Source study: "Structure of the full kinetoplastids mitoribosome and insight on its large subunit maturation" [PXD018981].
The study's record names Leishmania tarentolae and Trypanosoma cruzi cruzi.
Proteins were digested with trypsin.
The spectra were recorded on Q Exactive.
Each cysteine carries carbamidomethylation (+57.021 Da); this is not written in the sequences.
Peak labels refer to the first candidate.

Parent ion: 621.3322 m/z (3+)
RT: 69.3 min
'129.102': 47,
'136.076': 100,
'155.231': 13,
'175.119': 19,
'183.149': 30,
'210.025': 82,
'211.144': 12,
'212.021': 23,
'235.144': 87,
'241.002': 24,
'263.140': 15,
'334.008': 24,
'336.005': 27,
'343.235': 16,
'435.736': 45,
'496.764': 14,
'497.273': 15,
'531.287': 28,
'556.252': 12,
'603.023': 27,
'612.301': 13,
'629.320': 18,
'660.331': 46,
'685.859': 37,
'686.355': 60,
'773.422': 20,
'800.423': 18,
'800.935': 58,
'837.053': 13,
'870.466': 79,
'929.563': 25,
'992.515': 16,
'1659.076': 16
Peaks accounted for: 175.119 = y1, 531.287 = y5, 660.331 = y6, 773.422 = y7, 870.466 = y8, 435.736 = y8²⁺, 629.320 = y11²⁺, 685.859 = y12²⁺, 800.423 = y14²⁺, 263.140 = b2, 992.515 = b8, 496.764 = b8²⁺, 235.144 = a2, 183.149 = int. PL-CO, 211.144 = int. PL, 343.235 = int. TKL, 136.076 = imm. Y, 686.355 = y12²⁺ M+1
Ranking: {"YVTKLYSHPLEASPTR": 0.99}
Formula: C85H132N22O25
Calculated monoisotopic mass: 1860.9734 Da
Error: +0.7 ppm
Intensity explained: 61%
Bonds covered: 8 of 15
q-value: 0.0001